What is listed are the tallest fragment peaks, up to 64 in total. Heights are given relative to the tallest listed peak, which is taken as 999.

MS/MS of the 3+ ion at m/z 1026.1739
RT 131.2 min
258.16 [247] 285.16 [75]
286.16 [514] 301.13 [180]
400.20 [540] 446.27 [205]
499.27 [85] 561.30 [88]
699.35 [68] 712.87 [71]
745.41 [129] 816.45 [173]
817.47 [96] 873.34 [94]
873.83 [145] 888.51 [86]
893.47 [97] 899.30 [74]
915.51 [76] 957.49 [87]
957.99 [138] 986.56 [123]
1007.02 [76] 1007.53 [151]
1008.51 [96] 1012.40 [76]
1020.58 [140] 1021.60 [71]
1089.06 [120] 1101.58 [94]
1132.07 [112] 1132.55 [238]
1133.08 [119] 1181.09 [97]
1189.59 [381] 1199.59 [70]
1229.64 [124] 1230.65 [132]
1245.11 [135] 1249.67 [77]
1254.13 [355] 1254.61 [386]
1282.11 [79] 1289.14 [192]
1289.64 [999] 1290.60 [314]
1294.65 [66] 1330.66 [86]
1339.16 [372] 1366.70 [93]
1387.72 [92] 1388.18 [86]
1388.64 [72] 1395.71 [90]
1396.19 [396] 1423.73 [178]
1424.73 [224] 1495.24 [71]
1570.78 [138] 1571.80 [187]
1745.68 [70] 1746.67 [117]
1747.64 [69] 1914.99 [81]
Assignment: VWNVAENSYVETLFGHQ(+0.98)DAVAALDALSR (65%)
Precursor neutral mass: 3075.500 Da
Fragment annotation:
1289.64 y24²⁺
400.20 b3
286.16 b2
1396.19 y26²⁺
1189.59 y22²⁺
1339.16 y25²⁺
1254.13 y23²⁺
258.16 a2
1132.55 y21²⁺
1424.73 y14
446.27 y4
1571.80 y15
301.13 int WN
816.45 y8
1007.53 y19²⁺
957.99 y18²⁺
1245.11 y23-H2O²⁺
1230.65 y12
745.41 y7
986.56 y10
1089.06 y20²⁺
1181.09 y22-NH3²⁺
893.47 y17²⁺
1101.58 y11
561.30 y5
1330.66 y25-NH3²⁺
499.27 b4
1914.99 y18
915.51 y9
285.16 int NVA
699.35 b6

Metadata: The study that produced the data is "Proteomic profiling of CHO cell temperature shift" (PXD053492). The biological source of the sample is Cricetulus griseus. The sample: strain: CHO-K1 (monoclonal antibody producing); material: cells; medium: SFM-II; treatment: 37 °C (no shift). Protein cleavage by trypsin. The mass spectrometer used was Orbitrap Eclipse, with HCD as the fragmentation method.